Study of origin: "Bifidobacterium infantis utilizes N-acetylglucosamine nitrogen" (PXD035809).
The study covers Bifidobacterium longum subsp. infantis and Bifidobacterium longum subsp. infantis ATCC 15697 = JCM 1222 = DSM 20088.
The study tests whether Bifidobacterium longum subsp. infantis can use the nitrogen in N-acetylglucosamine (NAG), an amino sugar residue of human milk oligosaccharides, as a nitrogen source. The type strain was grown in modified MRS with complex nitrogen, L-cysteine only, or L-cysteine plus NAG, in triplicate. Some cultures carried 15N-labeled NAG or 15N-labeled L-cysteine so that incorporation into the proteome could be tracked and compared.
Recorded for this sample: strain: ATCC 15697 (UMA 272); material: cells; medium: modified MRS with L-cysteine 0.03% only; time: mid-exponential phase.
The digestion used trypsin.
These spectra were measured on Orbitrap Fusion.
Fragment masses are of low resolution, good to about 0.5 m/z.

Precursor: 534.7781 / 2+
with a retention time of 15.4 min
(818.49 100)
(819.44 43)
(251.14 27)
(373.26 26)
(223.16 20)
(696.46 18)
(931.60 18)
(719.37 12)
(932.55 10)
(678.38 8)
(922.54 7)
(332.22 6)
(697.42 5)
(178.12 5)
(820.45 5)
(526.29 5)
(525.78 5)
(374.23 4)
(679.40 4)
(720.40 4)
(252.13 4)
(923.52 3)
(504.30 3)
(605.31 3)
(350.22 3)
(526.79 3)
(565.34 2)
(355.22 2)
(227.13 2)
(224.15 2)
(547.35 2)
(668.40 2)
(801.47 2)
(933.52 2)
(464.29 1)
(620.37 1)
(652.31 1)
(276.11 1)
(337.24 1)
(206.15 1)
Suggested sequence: HIVNTMPEK
Confidence: 0.99
PTMs: none | Molecular formula: C46H77N13O14S | Backbone bonds with an ion: 7 of 8 | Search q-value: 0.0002
What each peak is:
a2: 223.16
b2: 251.14
b3-H2O: 332.22
b3: 350.22
y3-H2O: 355.22
y3: 373.26
y3 iso1: 374.23
b4: 464.29
y4: 504.30
precursor-H2O^2: 525.78
b5-H2O: 547.35
b5: 565.34
y5: 605.31
b6-H2O: 678.38
b6: 696.46
b6 iso1: 697.42
y6: 719.37
y6 iso1: 720.40
y7: 818.49
y7 iso1: 819.44
b8: 922.54
b8 iso1: 923.52
y8: 931.60
y8 iso1: 932.55